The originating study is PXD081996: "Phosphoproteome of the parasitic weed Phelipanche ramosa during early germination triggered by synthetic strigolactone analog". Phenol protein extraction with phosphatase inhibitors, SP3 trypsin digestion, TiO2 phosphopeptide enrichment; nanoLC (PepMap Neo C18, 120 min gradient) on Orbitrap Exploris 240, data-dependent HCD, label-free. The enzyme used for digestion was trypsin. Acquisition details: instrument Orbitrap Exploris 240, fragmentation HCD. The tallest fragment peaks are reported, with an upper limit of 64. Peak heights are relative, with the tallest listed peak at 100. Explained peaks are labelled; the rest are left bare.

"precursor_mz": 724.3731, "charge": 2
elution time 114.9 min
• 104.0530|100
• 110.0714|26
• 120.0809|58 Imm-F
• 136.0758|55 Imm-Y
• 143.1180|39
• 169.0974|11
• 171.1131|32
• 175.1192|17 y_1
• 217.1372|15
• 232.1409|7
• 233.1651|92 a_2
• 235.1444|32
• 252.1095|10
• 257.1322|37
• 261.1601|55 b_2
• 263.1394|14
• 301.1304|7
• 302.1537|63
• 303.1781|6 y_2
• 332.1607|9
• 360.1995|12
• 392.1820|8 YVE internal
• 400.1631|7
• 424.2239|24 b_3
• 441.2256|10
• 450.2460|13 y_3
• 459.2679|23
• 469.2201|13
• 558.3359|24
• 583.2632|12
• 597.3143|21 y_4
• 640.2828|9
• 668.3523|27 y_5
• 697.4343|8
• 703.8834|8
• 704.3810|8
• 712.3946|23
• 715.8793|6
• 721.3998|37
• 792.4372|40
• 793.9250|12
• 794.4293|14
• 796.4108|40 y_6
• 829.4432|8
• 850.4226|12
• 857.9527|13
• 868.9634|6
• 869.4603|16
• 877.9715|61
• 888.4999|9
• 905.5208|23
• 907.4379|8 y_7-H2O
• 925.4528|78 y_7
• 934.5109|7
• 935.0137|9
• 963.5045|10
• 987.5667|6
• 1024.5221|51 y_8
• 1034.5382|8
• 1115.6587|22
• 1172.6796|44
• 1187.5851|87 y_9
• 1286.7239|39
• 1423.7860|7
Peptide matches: {"FIYVEQAFFQR": "99%"}
Calculated monoisotopic mass: 1446.7296 Da
Matched intensity: 40%
Cleavages seen: 9 of 10
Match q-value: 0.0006